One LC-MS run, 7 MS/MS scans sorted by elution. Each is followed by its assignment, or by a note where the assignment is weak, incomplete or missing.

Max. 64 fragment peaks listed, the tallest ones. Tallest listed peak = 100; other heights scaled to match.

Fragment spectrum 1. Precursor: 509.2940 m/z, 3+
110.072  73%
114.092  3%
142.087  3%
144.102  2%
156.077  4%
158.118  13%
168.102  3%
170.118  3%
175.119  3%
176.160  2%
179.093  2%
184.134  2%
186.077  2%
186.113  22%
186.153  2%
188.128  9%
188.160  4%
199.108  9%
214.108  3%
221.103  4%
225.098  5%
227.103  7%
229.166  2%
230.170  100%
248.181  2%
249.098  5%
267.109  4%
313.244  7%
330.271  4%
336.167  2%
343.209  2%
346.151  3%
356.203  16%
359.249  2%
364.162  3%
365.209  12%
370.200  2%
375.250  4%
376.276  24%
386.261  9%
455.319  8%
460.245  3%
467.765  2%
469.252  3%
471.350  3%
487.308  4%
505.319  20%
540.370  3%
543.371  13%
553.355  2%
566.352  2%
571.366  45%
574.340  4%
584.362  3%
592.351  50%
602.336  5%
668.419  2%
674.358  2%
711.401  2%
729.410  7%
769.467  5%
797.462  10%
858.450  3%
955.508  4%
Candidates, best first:
1) [TMT6plex]-IK[Succinyl]PEHSEK[TMT6plex] | probable
Modifications: a TMT 6/10/11-plex tag on the N-terminus, succinylation on K2 and a TMT 6/10/11-plex tag on K8 | Formula: C62[13C]8H114N14[15N]2O21 | Intensity explained: 74% | Observed mass: 1524.860 Da
Annotated peaks: 376.276 y(1) | 505.319 y(2) | 592.351 y(3) | 729.410 y(4) | 365.209 y(4)^2 | 858.450 y(5) | 955.508 y(6) | 571.366 b(2) | 668.419 b(3) | 797.462 b(4) | 467.765 b(5)^2 | 359.249 y(1)-NH3 | 487.308 y(2)-H2O | 574.340 y(3)-H2O | 711.401 y(4)-H2O | 356.203 y(4)-H2O^2 | 469.252 y(6)-H2O^2 | 553.355 b(2)-H2O | 543.371 a(2) | 769.467 a(4) | 199.108 internal PE-CO | 225.098 internal HS | 227.103 internal PE | 249.098 internal EH-H2O | 267.109 internal EH | 346.151 internal PEH-H2O | 364.162 internal PEH | 110.072 immonium H | 230.170 whole tag

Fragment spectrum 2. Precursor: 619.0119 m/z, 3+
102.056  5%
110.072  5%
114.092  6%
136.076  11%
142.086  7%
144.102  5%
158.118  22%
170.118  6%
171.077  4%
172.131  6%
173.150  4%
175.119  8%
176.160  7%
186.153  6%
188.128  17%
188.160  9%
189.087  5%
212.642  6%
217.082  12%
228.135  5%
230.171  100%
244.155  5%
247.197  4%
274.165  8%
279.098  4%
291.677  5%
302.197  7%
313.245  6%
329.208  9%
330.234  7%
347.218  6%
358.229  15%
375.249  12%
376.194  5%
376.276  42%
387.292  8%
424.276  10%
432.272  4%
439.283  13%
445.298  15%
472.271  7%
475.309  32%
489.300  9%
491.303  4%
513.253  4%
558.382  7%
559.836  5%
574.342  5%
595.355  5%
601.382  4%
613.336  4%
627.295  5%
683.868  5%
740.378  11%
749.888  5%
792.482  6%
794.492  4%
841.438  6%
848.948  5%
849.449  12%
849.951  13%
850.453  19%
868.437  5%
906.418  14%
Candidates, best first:
1) [TMT6plex]-QNW[Trp->Kynurenin]EDTK[TMT6plex]DK[TMT6plex] | probable
Modifications: a TMT 6/10/11-plex tag on the N-terminus, oxidation to kynurenine on W3, a TMT 6/10/11-plex tag on K7 and a TMT 6/10/11-plex tag on K9 | Formula: C72[13C]12H134N17[15N]3O26 | Intensity explained: 39% | Observed mass: 1854.014 Da
Annotated peaks: 376.276 y(1) | 491.303 y(2) | 475.309 y(4)^2 | 358.229 b(1) | 472.271 b(2) | 906.418 b(5) | 740.378 b(8)^2 | 683.868 y(7)-NH3^2 | 330.234 a(1) | 613.336 p-NH3^3 | 574.342 internal DTK[TMT6plex] | 102.056 immonium E | 230.171 whole tag

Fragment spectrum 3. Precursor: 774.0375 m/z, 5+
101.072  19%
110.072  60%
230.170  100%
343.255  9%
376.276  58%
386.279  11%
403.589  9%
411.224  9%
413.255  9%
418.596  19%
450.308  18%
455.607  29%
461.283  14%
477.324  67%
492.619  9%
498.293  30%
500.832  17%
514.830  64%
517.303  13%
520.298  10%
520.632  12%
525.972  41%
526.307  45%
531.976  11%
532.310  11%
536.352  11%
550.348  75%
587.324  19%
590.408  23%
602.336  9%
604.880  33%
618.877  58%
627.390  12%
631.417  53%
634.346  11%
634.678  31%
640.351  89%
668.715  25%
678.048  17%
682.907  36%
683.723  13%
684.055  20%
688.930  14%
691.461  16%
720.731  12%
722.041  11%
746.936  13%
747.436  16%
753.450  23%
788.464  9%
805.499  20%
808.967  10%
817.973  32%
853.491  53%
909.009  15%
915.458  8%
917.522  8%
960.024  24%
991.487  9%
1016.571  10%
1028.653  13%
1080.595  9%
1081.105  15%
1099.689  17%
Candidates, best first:
1) [TMT6plex]-K[TMT6plex]ALQEAHQQTLDDLQ[Ammonia-loss]AEEDK[TMT6plex]VNTLTK[TMT6plex] | unlikely
Observed mass: 3865.151 Da
Annotated peaks: 376.276 y(1) | 477.324 y(2) | 590.408 y(3) | 691.461 y(4) | 805.499 y(5) | 631.417 y(7)^2 | 688.930 y(8)^2 | 753.450 y(9)^2 | 817.973 y(10)^2 | 853.491 y(11)^2 | 909.009 y(12)^2 | 386.279 b(3)^2 | 450.308 b(4)^2 | 1028.653 b(5) | 514.830 b(5)^2 | 1099.689 b(6) | 550.348 b(6)^2 | 618.877 b(7)^2 | 682.907 b(8)^2 | 455.607 b(8)^3 | 746.936 b(9)^2 | 498.293 b(9)^3 | 531.976 b(10)^3 | 684.055 b(14)^3 | 808.967 y(10)-H2O^2 | 960.024 b(13)-H2O^2 | 1016.571 b(14)-H2O^2 | 602.336 internal EDK[TMT6plex] | 101.072 immonium Q | 110.072 immonium H | 230.170 whole tag | 532.310 b(10)^3 13C | 747.436 b(9)^2 13C

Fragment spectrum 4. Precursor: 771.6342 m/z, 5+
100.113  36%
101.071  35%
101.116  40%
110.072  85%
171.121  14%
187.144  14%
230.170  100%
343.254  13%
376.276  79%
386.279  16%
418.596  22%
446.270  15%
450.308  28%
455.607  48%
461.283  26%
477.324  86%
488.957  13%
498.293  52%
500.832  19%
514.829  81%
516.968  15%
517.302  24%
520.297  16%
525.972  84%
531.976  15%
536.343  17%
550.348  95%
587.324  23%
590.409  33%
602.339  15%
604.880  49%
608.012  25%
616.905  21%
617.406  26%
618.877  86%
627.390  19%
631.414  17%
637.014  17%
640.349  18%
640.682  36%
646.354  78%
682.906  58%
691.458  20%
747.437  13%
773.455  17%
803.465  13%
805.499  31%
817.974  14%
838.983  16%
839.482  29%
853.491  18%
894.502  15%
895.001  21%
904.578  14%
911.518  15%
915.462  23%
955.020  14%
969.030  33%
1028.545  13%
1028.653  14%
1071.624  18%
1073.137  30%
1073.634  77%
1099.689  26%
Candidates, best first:
1) [TMT6plex]-K[TMT6plex]ALQEAHQQ[Deamidated]ALDDLQAEEDK[TMT6plex]VNTLTK[TMT6plex] | likely
2) [TMT6plex]-K[TMT6plex]ALQEAHQQALDDLQ[Deamidated]AEEDK[TMT6plex]VNTLTK[TMT6plex] | unlikely
3) [TMT6plex]-K[TMT6plex]ALQEAHQQALDDLQAEEDK[TMT6plex]VNTLTK[TMT6plex] selected as M+1 | unlikely
Observed mass: 3853.135 Da
Annotated peaks for the first candidate: 376.276 y(1) | 477.324 y(2) | 590.409 y(3) | 691.458 y(4) | 805.499 y(5) | 631.414 y(7)^2 | 817.974 y(10)^2 | 853.491 y(11)^2 | 1028.545 y(23)^3 | 386.279 b(3)^2 | 450.308 b(4)^2 | 1028.653 b(5) | 514.829 b(5)^2 | 1099.689 b(6) | 550.348 b(6)^2 | 618.877 b(7)^2 | 682.906 b(8)^2 | 455.607 b(8)^3 | 839.482 b(11)^2 | 602.339 internal EDK[TMT6plex] | 101.071 immonium Q | 110.072 immonium H | 230.170 whole tag

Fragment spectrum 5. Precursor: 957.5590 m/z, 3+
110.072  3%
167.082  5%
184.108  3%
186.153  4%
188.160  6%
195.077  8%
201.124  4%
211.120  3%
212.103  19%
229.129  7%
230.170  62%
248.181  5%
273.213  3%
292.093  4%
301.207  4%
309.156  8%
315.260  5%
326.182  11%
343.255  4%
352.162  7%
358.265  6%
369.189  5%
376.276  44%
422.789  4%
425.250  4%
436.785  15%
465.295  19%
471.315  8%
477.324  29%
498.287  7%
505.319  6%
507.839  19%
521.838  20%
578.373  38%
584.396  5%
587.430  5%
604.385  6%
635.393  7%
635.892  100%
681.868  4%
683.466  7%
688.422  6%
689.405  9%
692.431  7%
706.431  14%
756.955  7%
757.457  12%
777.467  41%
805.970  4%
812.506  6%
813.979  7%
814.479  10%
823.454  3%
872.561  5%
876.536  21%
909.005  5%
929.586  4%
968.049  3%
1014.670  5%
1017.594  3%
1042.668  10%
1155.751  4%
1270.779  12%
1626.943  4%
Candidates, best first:
1) [TMT6plex]-K[TMT6plex]GVEGLIDIENPN[Deamidated]RVAQTTK[TMT6plex] | likely
2) [TMT6plex]-K[TMT6plex]GVEGLIDIENPNRVAQTTK[TMT6plex] selected as M+1 | unlikely
The 1 Da shift has two readings: isotope or deamidation.
Observed mass: 2869.655 Da
Annotated peaks for the first candidate: 376.276 y(1) | 477.324 y(2) | 578.373 y(3) | 706.431 y(4) | 777.467 y(5) | 876.536 y(6) | 587.430 b(1) | 872.561 b(4) | 436.785 b(4)^2 | 929.586 b(5) | 465.295 b(5)^2 | 1042.668 b(6) | 521.838 b(6)^2 | 1155.751 b(7) | 1270.779 b(8) | 635.892 b(8)^2 | 692.431 b(9)^2 | 756.955 b(10)^2 | 1626.943 b(11) | 813.979 b(11)^2 | 358.265 y(1)-H2O | 688.422 y(4)-H2O | 689.405 y(4)-NH3 | 1014.670 a(6) | 184.108 internal NP-CO | 212.103 internal NP | 369.189 internal PN[Deamidated]R | 230.170 whole tag | 757.457 b(10)^2 13C | 814.479 b(11)^2 13C

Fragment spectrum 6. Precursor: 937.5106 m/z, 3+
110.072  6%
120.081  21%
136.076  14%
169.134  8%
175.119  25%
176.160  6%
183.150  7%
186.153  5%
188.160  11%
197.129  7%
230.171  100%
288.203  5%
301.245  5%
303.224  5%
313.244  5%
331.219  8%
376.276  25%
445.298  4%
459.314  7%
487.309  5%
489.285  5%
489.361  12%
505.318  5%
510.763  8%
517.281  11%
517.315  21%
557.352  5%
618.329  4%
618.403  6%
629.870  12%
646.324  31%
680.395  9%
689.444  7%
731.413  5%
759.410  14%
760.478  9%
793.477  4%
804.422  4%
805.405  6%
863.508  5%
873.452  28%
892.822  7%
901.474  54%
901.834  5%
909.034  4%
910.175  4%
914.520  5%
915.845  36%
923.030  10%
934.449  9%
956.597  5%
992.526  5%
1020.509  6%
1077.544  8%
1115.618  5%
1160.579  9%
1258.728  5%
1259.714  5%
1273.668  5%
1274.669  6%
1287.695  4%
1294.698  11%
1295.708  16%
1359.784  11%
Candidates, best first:
1) [TMT6plex]-TGEEINFGM[Oxidation]LITK[TMT6plex]PASEGATLR selected as M+1 | confident
Modifications: a TMT 6/10/11-plex tag on the N-terminus, oxidation on M9 and a TMT 6/10/11-plex tag on K13 | Formula: C117[13C]8H207N29[15N]2O39S | Intensity explained: 61% | Observed mass: 2809.510 Da (M+1 peak)
Annotated peaks: 175.119 y(1) | 288.203 y(2) | 517.315 y(5) | 804.422 y(8) | 901.474 y(9) | 1258.728 y(10) | 629.870 y(10)^2 | 1359.784 y(11) | 680.395 y(11)^2 | 793.477 y(13)^2 | 331.219 b(1) | 517.281 b(3) | 646.324 b(4) | 759.410 b(5) | 873.452 b(6) | 1077.544 b(8) | 1160.579 b(9)-CH4SO | 1273.668 b(10)-CH4SO | 303.224 a(1) | 489.285 a(3) | 618.329 a(4) | 731.413 a(5) | 915.845 p-CH4SO^3 | 120.081 immonium F | 230.171 whole tag | 1274.669 b(10)-CH4SO 13C

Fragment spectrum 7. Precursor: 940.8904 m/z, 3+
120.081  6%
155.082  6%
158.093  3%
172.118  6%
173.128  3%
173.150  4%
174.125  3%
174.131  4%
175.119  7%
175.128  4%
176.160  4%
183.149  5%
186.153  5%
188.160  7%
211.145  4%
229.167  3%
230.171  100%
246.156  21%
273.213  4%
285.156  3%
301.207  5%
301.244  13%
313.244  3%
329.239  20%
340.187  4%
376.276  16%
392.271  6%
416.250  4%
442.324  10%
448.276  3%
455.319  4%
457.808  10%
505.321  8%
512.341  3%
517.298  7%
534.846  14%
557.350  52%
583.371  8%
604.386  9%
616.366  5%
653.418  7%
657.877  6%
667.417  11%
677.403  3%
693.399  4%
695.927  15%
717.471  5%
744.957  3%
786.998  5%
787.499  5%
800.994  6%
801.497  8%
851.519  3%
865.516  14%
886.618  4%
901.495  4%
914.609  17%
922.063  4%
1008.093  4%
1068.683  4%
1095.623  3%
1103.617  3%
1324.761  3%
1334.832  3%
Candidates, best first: unknown
Observed mass: 2819.649 Da

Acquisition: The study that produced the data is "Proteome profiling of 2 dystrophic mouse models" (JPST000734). In terms of species, the sample is from Mus musculus. Conditions of this sample: strain: C57BL/6 background; material: tibialis anterior muscle; health: mixed: healthy and Duchenne muscular dystrophy models; time: 16 weeks of age; multiplexed genotypes: wild type, mdx, mdx52 (3 mice each); fraction: IEF fraction 65. Proteolytic enzyme: trypsin. Acquired on Q Exactive with HCD.